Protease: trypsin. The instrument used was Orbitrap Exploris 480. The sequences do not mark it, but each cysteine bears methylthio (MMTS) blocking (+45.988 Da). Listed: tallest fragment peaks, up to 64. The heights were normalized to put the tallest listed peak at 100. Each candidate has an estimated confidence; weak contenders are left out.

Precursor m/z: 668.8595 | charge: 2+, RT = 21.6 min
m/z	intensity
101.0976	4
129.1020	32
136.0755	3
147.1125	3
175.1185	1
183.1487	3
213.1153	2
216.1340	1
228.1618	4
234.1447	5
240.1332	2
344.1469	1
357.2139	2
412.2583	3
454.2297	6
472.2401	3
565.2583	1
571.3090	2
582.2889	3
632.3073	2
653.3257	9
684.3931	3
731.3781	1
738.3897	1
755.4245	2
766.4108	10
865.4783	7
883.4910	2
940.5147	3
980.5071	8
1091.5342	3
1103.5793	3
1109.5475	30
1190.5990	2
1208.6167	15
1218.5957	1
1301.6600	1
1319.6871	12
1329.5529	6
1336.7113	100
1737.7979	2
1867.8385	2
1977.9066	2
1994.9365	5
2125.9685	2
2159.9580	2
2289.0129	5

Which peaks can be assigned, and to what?
147.1125	y1 +K
234.1447	y2 +S
454.2297	y4 +GY
582.2889	y5 +Q
653.3257	y6 +A
766.4108	y7 +I
865.4783	y8 +V
980.5071	y9 +D
1109.5475	y10 +E
1208.6167	y11 +V
357.2139	b3 +KVE
472.2401	b4 +D
571.3090	b5 +V
684.3931	b6 +I
755.4245	b7 +A
883.4910	b8 +Q
940.5147	b9 +G
1103.5793	b10 +Y
1190.5990	b11 +S
129.1020	y1-H2O
216.1340	y2-H2O
565.2583	y5-NH3
1091.5342	y10-H2O
1336.7113	precursor
344.1469	internal VED
412.2583	internal VIAQ
136.0755	immonium Y

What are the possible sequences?
KVEDVIAQGYSK
How sure: confident
Next best: none

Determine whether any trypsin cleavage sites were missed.
1; cleavage was missed after K1.

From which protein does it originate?
Large ribosomal subunit protein P2 (EOD39_14061, A0A444U488, Acipenser ruthenus), residues 50 to 61; number of other genes with the same peptide: 1.

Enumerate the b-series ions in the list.
b3, b4, b5, b6, b7, b8, b9, b10 and b11.